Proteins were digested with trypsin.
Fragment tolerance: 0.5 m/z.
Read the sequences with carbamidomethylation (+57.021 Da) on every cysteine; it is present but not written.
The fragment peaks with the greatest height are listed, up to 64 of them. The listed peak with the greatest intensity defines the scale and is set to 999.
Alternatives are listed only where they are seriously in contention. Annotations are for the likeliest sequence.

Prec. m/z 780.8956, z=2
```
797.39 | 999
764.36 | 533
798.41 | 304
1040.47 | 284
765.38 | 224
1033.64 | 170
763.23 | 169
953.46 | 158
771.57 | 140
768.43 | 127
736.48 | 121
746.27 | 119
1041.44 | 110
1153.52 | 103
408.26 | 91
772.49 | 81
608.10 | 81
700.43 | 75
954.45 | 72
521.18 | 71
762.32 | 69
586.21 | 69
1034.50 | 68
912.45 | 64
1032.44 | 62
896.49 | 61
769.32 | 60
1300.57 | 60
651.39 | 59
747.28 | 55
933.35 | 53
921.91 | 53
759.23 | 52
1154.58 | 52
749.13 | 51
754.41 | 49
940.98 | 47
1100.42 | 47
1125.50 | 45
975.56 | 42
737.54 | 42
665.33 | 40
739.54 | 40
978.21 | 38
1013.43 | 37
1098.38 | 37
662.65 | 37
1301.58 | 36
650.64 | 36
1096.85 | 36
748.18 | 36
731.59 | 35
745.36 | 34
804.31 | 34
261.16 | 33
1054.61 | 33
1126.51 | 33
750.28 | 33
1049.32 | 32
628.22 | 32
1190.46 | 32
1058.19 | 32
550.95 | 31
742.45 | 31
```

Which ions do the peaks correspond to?
586.21 y5; 700.43 y6; 797.39 y7; 896.49 y8; 953.46 y9; 1040.47 y10; 1153.52 y11; 1300.57 y12; 261.16 b2; 408.26 b3; 521.18 b4; 608.10 b5; 665.33 b6; 764.36 b7; 975.56 b9; 746.27 b7-H2O; 1054.61 b10-H2O; 771.57 parent-H2O++; 747.28 b7-H2O 13C; 765.38 b7 13C; 798.41 y7 13C; 954.45 y9 13C; 1041.44 y10 13C; 1154.58 y11 13C; 1301.58 y12 13C

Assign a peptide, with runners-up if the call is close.
* M(ox)IFISGVPNPNAER [99%]